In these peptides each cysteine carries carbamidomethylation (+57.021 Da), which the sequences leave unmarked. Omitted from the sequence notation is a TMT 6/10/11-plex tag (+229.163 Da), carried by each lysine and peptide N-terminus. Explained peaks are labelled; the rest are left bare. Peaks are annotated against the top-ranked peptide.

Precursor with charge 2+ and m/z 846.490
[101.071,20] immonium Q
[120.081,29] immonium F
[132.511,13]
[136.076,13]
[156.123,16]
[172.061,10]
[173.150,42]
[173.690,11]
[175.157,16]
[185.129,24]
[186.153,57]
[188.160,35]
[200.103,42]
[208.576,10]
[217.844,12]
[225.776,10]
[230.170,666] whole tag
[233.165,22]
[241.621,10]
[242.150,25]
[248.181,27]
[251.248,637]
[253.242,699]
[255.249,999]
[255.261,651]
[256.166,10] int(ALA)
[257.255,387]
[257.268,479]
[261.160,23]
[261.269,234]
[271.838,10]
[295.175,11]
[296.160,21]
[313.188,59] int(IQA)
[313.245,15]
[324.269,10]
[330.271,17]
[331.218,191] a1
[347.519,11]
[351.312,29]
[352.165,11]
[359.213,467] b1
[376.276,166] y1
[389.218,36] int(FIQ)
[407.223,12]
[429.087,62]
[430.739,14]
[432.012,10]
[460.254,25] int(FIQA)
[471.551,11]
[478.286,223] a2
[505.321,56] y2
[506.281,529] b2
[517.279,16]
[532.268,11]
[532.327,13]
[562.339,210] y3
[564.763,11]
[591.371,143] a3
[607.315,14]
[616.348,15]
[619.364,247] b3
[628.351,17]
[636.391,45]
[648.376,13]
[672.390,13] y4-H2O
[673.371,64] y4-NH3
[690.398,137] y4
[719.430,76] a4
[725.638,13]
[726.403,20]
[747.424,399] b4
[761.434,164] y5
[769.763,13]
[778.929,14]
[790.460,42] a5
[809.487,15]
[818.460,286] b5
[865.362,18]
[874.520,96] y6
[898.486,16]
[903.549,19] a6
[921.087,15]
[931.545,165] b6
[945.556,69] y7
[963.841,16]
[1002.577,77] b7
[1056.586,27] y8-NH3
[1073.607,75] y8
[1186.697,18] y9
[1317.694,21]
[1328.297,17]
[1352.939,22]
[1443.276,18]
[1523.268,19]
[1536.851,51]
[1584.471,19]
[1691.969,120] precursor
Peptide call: EFIQALAQGEK (confident, 99%)
Modifications: only the fixed ones | Chemical formula: C71[13C]8H128N16[15N]2O22 | Matched intensity: 49% | Bond coverage: 10 of 10 | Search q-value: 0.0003 | Measured neutral mass: 1690.965 Da | Residues the ladder does not order: none

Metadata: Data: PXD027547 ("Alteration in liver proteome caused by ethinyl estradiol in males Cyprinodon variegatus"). The sample was sourced from Cyprinodon variegatus. Enzyme used for proteolysis: trypsin. The mass spectrometer was LTQ Orbitrap Elite.